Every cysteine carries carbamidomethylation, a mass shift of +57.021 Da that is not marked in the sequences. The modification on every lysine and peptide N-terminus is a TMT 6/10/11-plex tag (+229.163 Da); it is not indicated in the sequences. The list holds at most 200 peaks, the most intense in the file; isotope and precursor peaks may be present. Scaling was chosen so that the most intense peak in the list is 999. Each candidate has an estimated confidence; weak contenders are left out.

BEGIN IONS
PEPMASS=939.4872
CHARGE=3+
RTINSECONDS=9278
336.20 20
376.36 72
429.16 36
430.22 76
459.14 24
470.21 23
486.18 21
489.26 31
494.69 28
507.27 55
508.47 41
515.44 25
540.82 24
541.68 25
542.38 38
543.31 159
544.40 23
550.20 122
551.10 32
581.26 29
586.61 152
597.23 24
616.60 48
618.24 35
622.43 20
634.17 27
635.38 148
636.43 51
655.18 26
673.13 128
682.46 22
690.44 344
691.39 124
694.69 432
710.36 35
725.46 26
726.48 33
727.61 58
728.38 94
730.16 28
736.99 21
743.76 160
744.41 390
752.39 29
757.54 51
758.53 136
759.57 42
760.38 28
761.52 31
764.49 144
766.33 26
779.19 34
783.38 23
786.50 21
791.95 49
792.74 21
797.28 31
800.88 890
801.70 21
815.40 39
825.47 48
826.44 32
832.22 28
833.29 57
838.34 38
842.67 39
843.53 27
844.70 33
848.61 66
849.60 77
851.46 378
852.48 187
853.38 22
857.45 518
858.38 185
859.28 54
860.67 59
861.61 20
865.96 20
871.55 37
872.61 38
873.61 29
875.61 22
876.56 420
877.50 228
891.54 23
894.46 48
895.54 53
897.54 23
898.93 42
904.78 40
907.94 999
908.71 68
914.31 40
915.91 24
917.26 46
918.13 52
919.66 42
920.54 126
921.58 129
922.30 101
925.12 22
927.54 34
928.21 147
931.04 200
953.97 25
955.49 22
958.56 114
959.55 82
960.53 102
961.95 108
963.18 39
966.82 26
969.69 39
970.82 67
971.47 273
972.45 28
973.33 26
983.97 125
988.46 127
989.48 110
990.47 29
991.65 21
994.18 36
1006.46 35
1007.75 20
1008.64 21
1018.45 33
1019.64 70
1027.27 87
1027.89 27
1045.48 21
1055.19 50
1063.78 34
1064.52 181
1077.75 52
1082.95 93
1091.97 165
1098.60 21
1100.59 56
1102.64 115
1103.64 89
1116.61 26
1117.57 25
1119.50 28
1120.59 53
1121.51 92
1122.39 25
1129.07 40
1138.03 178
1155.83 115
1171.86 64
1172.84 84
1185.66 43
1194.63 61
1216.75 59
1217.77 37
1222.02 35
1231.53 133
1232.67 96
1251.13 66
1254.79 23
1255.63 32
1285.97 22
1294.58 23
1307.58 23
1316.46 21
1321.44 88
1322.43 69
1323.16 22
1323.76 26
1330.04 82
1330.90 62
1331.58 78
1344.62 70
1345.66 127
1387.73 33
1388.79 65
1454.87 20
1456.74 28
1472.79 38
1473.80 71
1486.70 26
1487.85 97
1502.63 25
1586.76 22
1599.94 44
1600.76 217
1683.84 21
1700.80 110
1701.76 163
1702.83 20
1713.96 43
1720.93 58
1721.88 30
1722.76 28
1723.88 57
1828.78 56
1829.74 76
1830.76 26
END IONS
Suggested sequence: SLLFWPENQQLDQHSEQMK
Confidence in the match: high
Formula: C120[13C]8H196N30[15N]2O37S | Monoisotopic mass: 2815.4369 Da | Mass error: +1.0 ppm | Protein match: Sterile alpha motif domain-containing protein 9 (SAMD9, Q5K651) | Organism: Homo sapiens | Neutral mass: 2815.440 Da
Annotation: y_1 = 376.36; b_2 = 430.22; y_2 = 507.27; b_3 = 543.31; b_3 isotope = 544.40; y_3 = 635.38; y_3 isotope = 636.43; y_9 2+ or b_9 2+ = 673.13; b_4 = 690.44; b_4 isotope = 691.39; y_4 = 764.49; y_11 2+ = 800.88; y_5 = 851.46; y_5 isotope = 852.48; y_12 2+ = 857.45; b_5 = 876.56; b_5 isotope = 877.50; y_13 2+ = 922.30; y_14-H2O 2+ = 961.95; y_6-NH3 or y_14 2+ = 971.47; b_14 2+ = 983.97; y_6 = 988.46; b_15 2+ = 1027.27; b_16 2+ = 1091.97; y_7-H2O = 1098.60; b_7 = 1102.64; b_7 isotope = 1103.64; y_7 = 1116.61; y_16 2+ = 1138.03; b_17 2+ = 1155.83; b_8 = 1216.75; b_8 isotope = 1217.77; y_8 = 1231.53; y_8 isotope = 1232.67; y_11 = 1600.76; b_12 = 1700.80

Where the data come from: The sample under study is from Homo sapiens. Experimental condition: run type: fraction series; strain: Jurkat; material: cells; health: T-cell acute lymphoblastic leukemia cell line; time: 4 hours; tmt channels: vehicle (DMSO) x3, ALV1 1 µM, ALV2 1 µM; fraction: 9. Cleaved with trypsin. Setup: Orbitrap Fusion Lumos, CID. The fragment scans are low resolution (about ±0.5 m/z).